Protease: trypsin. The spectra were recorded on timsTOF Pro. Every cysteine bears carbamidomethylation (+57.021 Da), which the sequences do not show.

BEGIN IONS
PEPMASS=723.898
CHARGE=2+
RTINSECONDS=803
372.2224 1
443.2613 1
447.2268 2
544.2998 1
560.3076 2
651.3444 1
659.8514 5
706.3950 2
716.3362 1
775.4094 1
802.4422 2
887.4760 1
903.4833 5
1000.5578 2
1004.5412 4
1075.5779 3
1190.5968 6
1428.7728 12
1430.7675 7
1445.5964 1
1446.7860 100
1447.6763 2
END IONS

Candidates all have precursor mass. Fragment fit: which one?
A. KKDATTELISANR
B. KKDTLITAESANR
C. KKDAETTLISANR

A, KKDATTELISANR. Matched b and y ions per candidate: 13 for A, 7 for B and 11 for C.

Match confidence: firm, 99%
Peak assignments: {"447.23": "y4", "560.31": "y5", "802.44": "y7", "903.48": "y8", "1004.54": "y9", "1075.58": "y10", "1190.60": "y11", "659.85": "y12++", "372.22": "b3", "443.26": "b4", "544.30": "b5", "887.48": "b8", "1000.56": "b9", "651.34": "y12-NH3++", "1446.79": "p"}